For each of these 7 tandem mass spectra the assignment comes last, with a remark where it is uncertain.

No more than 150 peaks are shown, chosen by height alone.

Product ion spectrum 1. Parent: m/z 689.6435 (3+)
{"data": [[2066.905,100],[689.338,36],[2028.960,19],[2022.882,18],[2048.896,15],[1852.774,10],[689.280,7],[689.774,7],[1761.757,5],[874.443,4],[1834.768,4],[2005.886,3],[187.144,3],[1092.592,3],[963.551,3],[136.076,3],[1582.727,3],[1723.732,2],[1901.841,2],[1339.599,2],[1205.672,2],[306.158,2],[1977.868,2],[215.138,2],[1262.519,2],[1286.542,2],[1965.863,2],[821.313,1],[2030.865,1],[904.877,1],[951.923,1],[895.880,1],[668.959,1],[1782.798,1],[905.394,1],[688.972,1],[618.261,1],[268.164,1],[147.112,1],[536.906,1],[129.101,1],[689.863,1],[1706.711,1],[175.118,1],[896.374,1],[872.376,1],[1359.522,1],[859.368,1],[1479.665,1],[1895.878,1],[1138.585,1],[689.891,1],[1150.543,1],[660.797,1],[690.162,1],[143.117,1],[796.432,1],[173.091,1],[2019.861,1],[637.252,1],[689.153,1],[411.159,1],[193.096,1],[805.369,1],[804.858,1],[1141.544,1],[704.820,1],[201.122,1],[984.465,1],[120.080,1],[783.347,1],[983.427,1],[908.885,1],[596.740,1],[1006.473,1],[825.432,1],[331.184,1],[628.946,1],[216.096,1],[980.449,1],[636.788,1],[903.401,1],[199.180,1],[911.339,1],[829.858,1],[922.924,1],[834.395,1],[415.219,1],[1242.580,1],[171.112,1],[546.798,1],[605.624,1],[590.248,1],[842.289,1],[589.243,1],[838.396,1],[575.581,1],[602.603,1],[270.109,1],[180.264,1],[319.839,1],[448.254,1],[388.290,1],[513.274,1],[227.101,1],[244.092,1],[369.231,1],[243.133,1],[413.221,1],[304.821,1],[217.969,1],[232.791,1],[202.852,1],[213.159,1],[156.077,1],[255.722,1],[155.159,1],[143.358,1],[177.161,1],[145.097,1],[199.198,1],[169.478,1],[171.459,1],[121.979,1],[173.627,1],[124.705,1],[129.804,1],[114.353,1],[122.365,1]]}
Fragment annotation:
175.118	y1 +R
306.158	y2 +M
590.248	y9^2
704.820	y11^2 +KT
1479.665	y12 +A
804.858	y13^2 +E
1723.732	y14 +D
1852.774	y15 +E
618.261	y15^3
1965.863	y16 +L
983.427	y16^2
215.138	b2 +TL
596.740	b10^2
1761.757	b15
1262.519	y10-H2O
1706.711	y14-NH3
1834.768	y15-H2O
872.376	b15-H2O^2
187.144	a2
2066.905	precursor
Call: TLEDEAKTHEAQIQEMR plus a calcium ion in place of two protons (+37.947 Da), site not determined - low

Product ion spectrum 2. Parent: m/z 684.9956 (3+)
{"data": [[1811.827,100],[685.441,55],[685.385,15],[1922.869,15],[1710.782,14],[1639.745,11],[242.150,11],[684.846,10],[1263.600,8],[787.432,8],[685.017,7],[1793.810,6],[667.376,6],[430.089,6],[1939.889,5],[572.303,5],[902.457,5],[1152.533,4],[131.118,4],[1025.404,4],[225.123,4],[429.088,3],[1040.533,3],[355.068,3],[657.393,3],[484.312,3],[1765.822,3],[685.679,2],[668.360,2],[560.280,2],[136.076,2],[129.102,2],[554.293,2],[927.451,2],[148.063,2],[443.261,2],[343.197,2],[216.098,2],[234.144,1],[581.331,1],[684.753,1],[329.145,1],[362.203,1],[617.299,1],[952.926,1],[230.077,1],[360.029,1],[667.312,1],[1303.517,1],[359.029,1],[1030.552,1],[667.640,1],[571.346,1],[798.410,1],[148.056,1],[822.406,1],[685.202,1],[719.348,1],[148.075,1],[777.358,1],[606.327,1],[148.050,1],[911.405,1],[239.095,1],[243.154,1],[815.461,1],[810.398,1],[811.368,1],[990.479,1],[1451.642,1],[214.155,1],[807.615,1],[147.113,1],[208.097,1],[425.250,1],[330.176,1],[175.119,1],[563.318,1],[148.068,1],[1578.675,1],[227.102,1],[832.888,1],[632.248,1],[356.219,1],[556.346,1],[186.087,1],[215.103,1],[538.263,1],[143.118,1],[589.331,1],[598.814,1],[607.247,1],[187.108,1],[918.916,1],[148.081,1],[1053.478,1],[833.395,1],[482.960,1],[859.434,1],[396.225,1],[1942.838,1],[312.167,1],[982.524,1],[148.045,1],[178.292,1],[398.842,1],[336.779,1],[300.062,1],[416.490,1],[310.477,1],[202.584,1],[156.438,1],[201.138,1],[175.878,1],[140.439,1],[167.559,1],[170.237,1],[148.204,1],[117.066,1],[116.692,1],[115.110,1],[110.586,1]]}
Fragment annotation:
147.113	y1 +K
234.144	y2 +S
362.203	y3 +Q
589.331	y5 +NI
787.432	y7 +PT
902.457	y8 +D
1030.552	y9 +K
1639.745	y14
1710.782	y15 +A
1811.827	y16 +T
1939.889	y17 +Q
242.150	b2 +LQ
343.197	b3 +T
129.102	y1-H2O
572.303	y5-NH3
811.368	y14-H2O^2
1793.810	y16-H2O
1922.869	y17-NH3
225.123	b2-NH3
396.225	b4-H2O
214.155	a2
216.098	int. TN
554.293	int. PTNIQ
136.076	imm Y
243.154	b2 isotope
Call: LQTAS[Formyl]DESYKDPTNIQSK - low / LQTASDES[Formyl]YKDPTNIQSK - low
Too few site-determining ions to place the modification firmly.

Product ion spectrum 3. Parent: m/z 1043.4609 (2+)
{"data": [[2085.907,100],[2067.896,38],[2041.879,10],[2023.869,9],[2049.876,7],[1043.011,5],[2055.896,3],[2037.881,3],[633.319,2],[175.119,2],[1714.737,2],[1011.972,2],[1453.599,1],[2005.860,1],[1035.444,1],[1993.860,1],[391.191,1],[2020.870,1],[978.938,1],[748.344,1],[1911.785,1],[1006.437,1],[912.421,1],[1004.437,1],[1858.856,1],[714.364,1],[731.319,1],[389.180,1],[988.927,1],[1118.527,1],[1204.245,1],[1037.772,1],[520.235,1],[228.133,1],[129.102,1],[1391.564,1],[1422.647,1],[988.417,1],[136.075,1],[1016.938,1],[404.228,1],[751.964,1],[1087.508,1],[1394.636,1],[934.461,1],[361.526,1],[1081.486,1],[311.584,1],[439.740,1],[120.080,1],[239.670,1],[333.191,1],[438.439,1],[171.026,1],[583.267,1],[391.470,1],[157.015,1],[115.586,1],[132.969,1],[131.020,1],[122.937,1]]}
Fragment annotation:
175.119	y1 +R
391.191	y3 +SE
520.235	y4 +E
633.319	y5 +L
748.344	y6 +D
1118.527	y9 +LQE
1714.737	y14
978.938	y16^2 +LE
714.364	b6
1453.599	b12
1911.785	b16
731.319	y6-NH3
988.417	y8-NH3
583.267	b5-H2O
2085.907	precursor
Call: ELETQISELQEDLESER, carrying a calcium ion in place of two protons (+37.947 Da) at an undetermined site - low

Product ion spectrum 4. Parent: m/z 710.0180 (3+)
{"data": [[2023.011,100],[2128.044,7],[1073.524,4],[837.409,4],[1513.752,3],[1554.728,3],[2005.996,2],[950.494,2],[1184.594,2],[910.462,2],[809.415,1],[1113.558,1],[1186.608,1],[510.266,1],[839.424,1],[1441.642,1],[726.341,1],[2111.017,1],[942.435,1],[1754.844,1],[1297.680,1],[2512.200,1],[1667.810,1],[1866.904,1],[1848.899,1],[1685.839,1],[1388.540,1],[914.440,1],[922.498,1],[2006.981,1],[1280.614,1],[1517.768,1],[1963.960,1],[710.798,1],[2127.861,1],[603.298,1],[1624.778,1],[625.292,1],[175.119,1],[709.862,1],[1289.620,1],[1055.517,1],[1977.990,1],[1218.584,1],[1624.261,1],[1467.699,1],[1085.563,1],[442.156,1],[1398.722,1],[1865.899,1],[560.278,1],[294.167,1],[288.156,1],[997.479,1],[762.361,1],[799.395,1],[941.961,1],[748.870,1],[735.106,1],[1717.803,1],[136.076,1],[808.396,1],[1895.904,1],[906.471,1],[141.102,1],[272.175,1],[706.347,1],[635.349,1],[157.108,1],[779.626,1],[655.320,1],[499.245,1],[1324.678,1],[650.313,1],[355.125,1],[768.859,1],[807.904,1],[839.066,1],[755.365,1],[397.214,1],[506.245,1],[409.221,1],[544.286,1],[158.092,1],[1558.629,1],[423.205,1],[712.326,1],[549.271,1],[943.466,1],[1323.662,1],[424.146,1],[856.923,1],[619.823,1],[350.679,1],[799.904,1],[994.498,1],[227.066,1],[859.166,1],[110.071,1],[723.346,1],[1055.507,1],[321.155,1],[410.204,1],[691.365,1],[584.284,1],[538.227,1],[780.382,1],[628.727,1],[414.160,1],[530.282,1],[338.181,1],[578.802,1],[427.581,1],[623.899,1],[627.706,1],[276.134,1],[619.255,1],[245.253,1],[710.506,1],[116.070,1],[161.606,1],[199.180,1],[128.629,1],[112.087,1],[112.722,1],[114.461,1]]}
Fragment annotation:
175.119	y1 +R
338.181	y2 +Y
409.221	y3 +A
510.266	y4 +T
625.292	y5 +D
726.341	y6 +T
839.424	y7 +I
910.462	y8 +A
1073.524	y9 +Y
1186.608	y10 +I
1323.662	y11 +H
1517.768	y13 +PP
942.435	b7
1055.517	b8 +I
1218.584	b9 +Y
1289.620	b10 +A
157.108	y1-H2O
158.092	y1-NH3
321.155	y2-NH3
914.440	a7
2128.044	precursor
110.071	imm H
112.087	imm R-NH3
136.076	imm Y
Call: [Carbamidomethyl]-RHEMPPHIYAITDTAYR - very low / RHEMPPH[Carbamidomethyl]IYAITDTAYR - very low / RH[Carbamidomethyl]EMPPHIYAITDTAYR - very low
Too few site-determining ions to place the modification firmly.

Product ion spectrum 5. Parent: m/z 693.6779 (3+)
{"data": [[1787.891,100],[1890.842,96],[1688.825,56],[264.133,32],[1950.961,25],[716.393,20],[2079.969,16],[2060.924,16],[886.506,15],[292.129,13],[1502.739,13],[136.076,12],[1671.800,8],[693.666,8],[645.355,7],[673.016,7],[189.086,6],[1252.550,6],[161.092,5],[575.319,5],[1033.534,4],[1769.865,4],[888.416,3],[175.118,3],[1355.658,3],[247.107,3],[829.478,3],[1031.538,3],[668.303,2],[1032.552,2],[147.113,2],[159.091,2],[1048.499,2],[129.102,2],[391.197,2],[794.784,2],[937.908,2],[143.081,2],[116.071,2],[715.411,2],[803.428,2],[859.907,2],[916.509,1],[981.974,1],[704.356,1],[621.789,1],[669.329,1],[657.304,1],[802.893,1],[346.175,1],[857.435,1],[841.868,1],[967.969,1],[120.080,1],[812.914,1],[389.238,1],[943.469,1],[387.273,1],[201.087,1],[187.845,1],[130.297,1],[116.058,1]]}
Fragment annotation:
147.113	y1 +K
389.238	y3 +LE
575.319	y4 +W
704.356	y5 +E
803.428	y6 +V
916.509	y7 +L
1031.538	y8 +D
1502.739	y12
1688.825	y13 +W
1787.891	y14 +V
1950.961	y15 +Y
292.129	b2 +[Carbamidomethyl]-AY
391.197	b3 +V
129.102	y1-H2O
1671.800	y13-NH3
1769.865	y14-H2O
264.133	a2
136.076	imm Y
159.091	imm W
Call: [Carbamidomethyl]-AYVWDNNKDLVEWLEK - high
PTMs: carbamidomethylation on the N-terminus
Calculated mass: 2078.0109 Da
Explained intensity: 53%
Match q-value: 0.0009

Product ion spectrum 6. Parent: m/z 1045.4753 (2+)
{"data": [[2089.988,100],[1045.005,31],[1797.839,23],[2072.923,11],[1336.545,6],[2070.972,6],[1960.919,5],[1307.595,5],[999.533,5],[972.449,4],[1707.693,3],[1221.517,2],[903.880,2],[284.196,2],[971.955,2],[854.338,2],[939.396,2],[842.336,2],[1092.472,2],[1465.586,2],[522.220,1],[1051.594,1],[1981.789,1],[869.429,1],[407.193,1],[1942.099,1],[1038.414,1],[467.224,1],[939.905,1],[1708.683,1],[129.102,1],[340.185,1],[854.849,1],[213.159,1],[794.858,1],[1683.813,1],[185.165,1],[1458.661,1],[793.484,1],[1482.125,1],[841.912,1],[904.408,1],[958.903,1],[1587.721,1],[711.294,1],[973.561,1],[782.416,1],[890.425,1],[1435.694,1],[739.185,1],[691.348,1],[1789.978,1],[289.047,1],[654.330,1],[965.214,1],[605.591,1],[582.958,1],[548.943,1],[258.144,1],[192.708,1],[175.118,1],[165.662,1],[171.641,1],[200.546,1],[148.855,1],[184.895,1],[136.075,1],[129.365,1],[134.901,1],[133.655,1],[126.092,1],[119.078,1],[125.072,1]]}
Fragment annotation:
175.118	y1 +R
467.224	y3 +YE
711.294	y5 +ED
842.336	y6 +M
1092.472	y8 +HL
1221.517	y9 +E
1336.545	y10 +N[Deamidated]
1465.586	y11 +E
1707.693	y13 +NQ
854.338	y13^2
903.880	y14^2 +V
939.396	y15^2 +A
213.159	b2 +VL
284.196	b3 +A
869.429	b8
185.165	a2
136.075	imm Y
939.905	y15^2 isotope
1708.683	y13 isotope
Call: VLAVNQEN[Deamidated]EHLMEDYER - high
PTMs: deamidation on N8
Calculated mass: 2088.9422 Da
Explained intensity: 13%
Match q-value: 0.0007

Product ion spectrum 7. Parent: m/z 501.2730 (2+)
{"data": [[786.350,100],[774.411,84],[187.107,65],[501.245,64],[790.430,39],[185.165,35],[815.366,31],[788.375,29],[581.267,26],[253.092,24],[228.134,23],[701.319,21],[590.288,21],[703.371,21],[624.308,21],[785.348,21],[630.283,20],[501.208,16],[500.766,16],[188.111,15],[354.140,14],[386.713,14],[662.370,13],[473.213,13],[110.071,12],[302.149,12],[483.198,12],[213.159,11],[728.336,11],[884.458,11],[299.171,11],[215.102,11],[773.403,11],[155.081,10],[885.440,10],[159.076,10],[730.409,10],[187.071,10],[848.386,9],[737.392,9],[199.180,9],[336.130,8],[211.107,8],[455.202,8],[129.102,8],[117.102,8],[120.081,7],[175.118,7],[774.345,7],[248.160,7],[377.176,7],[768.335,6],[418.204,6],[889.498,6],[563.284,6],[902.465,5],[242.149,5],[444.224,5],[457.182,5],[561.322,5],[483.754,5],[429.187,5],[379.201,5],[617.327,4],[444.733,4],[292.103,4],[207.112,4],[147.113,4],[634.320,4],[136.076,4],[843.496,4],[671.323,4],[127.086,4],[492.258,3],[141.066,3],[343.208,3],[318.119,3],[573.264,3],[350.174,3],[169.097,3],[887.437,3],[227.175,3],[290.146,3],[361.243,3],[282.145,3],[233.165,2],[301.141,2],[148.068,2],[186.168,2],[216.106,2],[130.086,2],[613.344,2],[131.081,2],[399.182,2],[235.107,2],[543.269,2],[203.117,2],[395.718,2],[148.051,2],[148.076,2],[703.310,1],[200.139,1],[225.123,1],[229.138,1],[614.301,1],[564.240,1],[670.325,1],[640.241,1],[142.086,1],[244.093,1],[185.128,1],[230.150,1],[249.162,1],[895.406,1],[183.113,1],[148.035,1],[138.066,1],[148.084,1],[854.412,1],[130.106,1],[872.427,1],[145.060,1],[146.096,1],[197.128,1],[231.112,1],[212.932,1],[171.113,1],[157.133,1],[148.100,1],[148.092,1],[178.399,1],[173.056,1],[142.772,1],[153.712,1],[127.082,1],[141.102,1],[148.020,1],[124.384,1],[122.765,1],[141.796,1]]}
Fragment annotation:
175.118	y1 +R
290.146	y2 +S[Formyl]
377.176	y3 +S
590.288	y5 +NV
703.371	y6 +I
774.411	y7 +A
902.465	y8 +Q
228.134	b2 +VQ
299.171	b3 +A
573.264	y5-NH3
884.458	y8-H2O
885.440	y8-NH3
211.107	b2-NH3
282.145	b3-NH3
200.139	a2
229.138	b2 isotope
Call: VQAINVSS[Formyl]R - moderate / VQAINVS[Formyl]SR - very low
Too few site-determining ions to place the modification firmly.

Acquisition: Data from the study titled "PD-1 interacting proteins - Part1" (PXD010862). The analysed material came from Mus musculus. Short-term expanded CD4+ T cells were lysed in n-dodecyl-β-maltoside buffer. Affinity purification was on Strep-Tactin beads with D-biotin elution, then tryptic digestion. Analysis was on an Orbitrap Fusion Lumos using DDA HCD for the spectral library and SWATH-MS for quantification. Proteins were subjected to digestion with trypsin. Measurements were performed with Orbitrap Fusion Lumos as the instrument. Where isotope peaks gave a fragment's charge, it was converted to its singly charged m/z.